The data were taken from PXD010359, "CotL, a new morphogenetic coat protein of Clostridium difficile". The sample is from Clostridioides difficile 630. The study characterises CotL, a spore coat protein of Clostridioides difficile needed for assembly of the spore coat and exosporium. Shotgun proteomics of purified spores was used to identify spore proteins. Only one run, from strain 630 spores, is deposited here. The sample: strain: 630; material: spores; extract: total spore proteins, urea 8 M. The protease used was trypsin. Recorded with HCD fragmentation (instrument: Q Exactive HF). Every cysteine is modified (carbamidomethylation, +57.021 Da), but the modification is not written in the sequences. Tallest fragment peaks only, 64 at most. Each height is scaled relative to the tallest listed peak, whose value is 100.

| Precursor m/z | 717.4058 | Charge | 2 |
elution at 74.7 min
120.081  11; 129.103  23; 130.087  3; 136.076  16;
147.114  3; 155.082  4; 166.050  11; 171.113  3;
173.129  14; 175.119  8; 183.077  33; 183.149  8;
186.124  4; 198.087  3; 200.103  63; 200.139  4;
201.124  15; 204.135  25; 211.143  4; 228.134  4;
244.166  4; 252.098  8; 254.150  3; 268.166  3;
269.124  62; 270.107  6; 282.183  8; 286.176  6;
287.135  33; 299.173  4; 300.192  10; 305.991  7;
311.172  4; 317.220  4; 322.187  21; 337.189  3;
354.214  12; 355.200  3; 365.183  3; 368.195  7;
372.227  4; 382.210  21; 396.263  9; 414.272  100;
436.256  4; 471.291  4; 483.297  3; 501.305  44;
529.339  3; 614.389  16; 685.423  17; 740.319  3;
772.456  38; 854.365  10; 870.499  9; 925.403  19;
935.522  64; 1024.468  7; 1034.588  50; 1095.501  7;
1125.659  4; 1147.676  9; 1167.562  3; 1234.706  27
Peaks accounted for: y(1)-H2O at 129.103, y(1)-NH3 at 130.087, imm(Y) at 136.076, y(1) at 147.114, int(LG) at 171.113, int(SI-CO) at 173.129, b(2)-NH3 at 183.077, int(PL-CO) at 183.149, y(2)-H2O at 186.124, b(2) at 200.103, int(SI) at 201.124, y(2) at 204.135, int(PL) at 211.143, int(PLG) at 268.166, b(3)-H2O at 269.124, b(3)-NH3 at 270.107, b(3) at 287.135, y(3)-NH3 at 300.192, y(3) at 317.220, int(SPLG) at 355.200, b(4)-H2O at 382.210, y(4)-H2O at 396.263, y(4) at 414.272, y(5)-H2O at 483.297, y(5) at 501.305, y(6) at 614.389, y(7) at 685.423, y(8) at 772.456, y(9) at 935.522, y(10) at 1034.588, y(11) at 1147.676, y(12) at 1234.706
Peptide matches:
1. AQSIVYSALSPLGK: confident
PTMs: none
Formula: C65H108N16O20
Monoisotopic mass: 1432.7926 Da
Error: +3.1 ppm
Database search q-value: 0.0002
Protein: Oligopeptidase F (CD630_34890, Q180Y9)
Species: Clostridioides difficile
Measured neutral mass: 1432.797 Da
Order not fixed by the main ion series: A1-Q2